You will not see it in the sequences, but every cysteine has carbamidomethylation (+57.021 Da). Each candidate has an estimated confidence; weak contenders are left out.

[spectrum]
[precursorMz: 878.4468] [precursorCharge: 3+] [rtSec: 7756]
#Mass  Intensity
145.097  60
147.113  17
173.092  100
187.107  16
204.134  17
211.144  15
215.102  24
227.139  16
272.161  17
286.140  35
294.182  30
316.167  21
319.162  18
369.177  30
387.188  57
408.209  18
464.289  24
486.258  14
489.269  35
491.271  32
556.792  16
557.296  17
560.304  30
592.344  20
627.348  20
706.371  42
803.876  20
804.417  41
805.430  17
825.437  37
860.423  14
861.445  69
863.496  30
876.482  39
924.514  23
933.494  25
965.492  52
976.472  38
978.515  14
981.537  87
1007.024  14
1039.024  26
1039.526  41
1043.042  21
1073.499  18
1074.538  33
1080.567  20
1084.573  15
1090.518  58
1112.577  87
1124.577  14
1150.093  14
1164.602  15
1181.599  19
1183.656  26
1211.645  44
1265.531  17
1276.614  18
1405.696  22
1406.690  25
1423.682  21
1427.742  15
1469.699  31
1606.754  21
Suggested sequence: TAVDVAFPILHGTM[Oxidation]GEDGTIQGLFK
Confidence: confident
Formula: C118H185N29O37S | Calculated monoisotopic mass: 2632.3207 Da | Precursor mass error: -0.8 ppm | Share of listed intensity explained: 46% | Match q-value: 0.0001 | Protein match: D-alanine--D-alanine ligase (ddl, Q6MQ94) | Residues: 97-121 | Neutral mass: 2632.319 Da | Order not fixed by the main ion series: T1-A2, P8-I9, G12-M14, G15-E16, G18-I20
Peak assignments: a2 at 145.097; y1 at 147.113; b2 at 173.092; y3++ at 204.134; b3 at 272.161; internal AVD at 286.140; y2 at 294.182; internal AFP at 316.167; b4-H2O at 369.177; b4 at 387.188; y4 at 464.289; b5 at 486.258; b6 at 557.296; y5 at 592.344; y15++ at 803.876; y16++ at 860.423; y8 at 863.496; y18-CH4SO++ at 933.494; y18++ at 965.492; y9 at 978.515; y19-CH4SO++ at 1007.024; y19++ at 1039.024; y19++ 13C at 1039.526; y20++ at 1074.538; y11 at 1164.602; y22++ at 1181.599; y14-CH4SO at 1405.696; y14-CH4SO 13C at 1406.690; y14 at 1469.699; y15 at 1606.754

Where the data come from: Sample details: organism: Bdellovibrio bacteriovorus; material: cells; extract: whole cell extract; method: Q Exactive, HCD, 120 min gradient. Proteolysis was carried out with trypsin. The peptide ions were fragmented by HCD.